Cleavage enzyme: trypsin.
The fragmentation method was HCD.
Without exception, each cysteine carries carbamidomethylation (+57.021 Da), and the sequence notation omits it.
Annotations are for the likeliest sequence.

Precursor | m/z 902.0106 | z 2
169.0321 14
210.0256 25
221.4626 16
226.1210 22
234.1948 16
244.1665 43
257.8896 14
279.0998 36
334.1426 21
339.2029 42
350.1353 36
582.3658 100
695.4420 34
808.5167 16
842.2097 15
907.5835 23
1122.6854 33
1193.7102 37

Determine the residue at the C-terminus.
K (lysine).

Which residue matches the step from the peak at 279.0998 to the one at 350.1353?
That is a gap of 71.0355, so it matches alanine (A) (residue mass 71.0371).

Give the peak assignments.
582.37 → y_5
244.17 → y_2
339.20 → int(LPQ)
1193.71 → y_11
279.10 → b_2
350.14 → b_3
695.44 → y_6
1122.69 → y_10
907.58 → y_8
808.52 → y_7

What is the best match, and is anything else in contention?
1) YDAFLASQVILPQIPK - 0.99